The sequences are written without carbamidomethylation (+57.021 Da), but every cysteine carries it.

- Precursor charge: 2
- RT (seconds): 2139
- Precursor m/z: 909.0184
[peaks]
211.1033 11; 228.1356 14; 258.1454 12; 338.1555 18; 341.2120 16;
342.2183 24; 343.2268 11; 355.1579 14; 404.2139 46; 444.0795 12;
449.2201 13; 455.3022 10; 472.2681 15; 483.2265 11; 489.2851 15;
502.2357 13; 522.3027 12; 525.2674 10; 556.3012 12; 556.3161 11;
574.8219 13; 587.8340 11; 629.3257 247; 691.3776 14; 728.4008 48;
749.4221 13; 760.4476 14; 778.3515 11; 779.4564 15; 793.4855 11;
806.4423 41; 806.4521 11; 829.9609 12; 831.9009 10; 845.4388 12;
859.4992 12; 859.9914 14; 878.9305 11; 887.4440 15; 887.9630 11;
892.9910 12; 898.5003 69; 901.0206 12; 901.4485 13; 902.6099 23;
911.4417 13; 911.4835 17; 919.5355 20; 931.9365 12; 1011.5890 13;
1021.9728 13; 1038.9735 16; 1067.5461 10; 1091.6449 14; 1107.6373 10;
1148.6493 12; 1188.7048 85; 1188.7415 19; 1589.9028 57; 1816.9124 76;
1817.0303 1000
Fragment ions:
  404.2139 y3
  629.3257 y5
  728.4008 y6
  898.5003 y8
  1011.5890 y9
  1148.6493 y10
  574.8219 y10++
  1589.9028 y14
  859.4992 y15++
  228.1356 b2
  341.2120 b3
  806.4521 b7
  919.5355 b8
  1188.7048 b11
  258.1454 y2-NH3
  1817.0303 p
Putative peptide: VQIINTHLGLVPQEQK - 99%
Mods: none
Chemical formula: C81H137N23O24
Precursor error: +0.9 ppm
Share of listed intensity explained: 71%
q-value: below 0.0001
From protein: Endonuclease/exonuclease/phosphatase family protein (CCNA_00557, A0A0H3C408)
Protein positions: 124-139
Taxon: Caulobacter vibrioides
Precursor neutral mass: 1816.022 Da
Residues whose order the peaks leave open: I4-T6, G9-L10, P12-Q13, E14-K16

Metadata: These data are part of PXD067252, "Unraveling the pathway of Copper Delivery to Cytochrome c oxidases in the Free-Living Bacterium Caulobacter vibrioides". Species of origin: Caulobacter vibrioides NA1000. Experimental condition: strain: NA1000; material: whole cells. The peptides result from digestion with trypsin. Recorded on timsTOF Pro.